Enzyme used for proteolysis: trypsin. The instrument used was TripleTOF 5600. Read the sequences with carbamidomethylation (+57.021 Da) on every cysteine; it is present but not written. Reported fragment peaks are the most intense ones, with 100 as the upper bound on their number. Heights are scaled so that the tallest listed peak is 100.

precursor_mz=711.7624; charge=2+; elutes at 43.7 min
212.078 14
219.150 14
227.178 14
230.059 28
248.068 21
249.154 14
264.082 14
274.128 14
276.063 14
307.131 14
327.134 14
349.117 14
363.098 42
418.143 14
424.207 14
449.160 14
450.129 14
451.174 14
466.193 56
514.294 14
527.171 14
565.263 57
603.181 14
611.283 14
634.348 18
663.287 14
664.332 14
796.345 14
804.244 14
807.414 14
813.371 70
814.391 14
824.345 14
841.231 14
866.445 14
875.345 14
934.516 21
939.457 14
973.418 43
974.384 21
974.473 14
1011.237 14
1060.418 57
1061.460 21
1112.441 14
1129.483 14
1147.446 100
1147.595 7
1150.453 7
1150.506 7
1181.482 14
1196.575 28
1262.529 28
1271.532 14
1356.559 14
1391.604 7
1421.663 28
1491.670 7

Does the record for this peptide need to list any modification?
Modifications to report: none.

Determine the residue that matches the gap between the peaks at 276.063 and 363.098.
The difference is 87.035, which corresponds to serine (S), residue mass 87.032.

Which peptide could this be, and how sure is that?
CDSSCTFVCMR - strong

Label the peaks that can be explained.
a2 = 248.07 | b2 = 276.06 | SCT internal = 349.12 | b3 = 363.10 | y3-NH3 = 449.16 | b4 = 450.13 | y3 = 466.19 | y4 = 565.26 | y6-NH3 = 796.35 | y6 = 813.37 | y7 = 973.42 | y8 = 1060.42